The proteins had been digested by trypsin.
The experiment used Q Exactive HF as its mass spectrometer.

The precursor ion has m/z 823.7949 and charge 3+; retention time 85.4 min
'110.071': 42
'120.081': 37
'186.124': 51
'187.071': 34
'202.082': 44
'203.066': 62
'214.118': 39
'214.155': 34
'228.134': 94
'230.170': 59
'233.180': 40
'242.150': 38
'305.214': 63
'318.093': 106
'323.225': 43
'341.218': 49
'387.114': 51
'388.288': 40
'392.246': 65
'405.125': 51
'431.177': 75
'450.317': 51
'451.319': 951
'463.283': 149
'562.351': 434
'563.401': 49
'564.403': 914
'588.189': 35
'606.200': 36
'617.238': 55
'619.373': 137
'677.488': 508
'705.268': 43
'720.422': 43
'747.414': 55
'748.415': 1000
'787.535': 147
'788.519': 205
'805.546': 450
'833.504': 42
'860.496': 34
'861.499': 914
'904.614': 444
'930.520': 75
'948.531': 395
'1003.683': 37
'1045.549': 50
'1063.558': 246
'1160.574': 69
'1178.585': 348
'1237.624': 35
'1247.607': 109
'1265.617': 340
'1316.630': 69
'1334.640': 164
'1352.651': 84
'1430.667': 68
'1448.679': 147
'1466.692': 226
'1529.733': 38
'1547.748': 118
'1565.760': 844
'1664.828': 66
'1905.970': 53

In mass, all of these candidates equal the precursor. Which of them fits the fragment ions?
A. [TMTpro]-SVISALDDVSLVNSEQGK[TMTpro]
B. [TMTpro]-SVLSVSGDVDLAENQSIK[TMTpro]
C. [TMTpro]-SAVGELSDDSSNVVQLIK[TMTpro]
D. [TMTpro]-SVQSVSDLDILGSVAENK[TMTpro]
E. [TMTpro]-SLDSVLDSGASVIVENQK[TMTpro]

C

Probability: 99%
Peak assignments: 451.319 -> y1; 564.403 -> y2; 677.488 -> y3; 805.546 -> y4; 904.614 -> y5; 1003.683 -> y6; 392.246 -> b1; 463.283 -> b2; 562.351 -> b3; 619.373 -> b4; 748.415 -> b5; 861.499 -> b6; 948.531 -> b7; 1063.558 -> b8; 1178.585 -> b9; 1265.617 -> b10; 1352.651 -> b11; 1466.692 -> b12; 1565.760 -> b13; 1664.828 -> b14; 1905.970 -> b16; 787.535 -> y4-H2O; 788.519 -> y4-NH3; 930.520 -> b7-H2O; 1045.549 -> b8-H2O; 1160.574 -> b9-H2O; 1247.607 -> b10-H2O; 1334.640 -> b11-H2O; 1448.679 -> b12-H2O; 1547.748 -> b13-H2O; 720.422 -> a5; 833.504 -> a6; 1237.624 -> a10; 186.124 -> internal NV-CO; 187.071 -> internal GE; 202.082 -> internal SN; 203.066 -> internal SD; 214.118 -> internal NV; 214.155 -> internal QL-CO; 228.134 -> internal VQ; 242.150 -> internal QL; 318.093 -> internal SDD; 341.218 -> internal VQL; 405.125 -> internal SDDS; 431.177 -> internal LSDD; 305.214 -> tag ion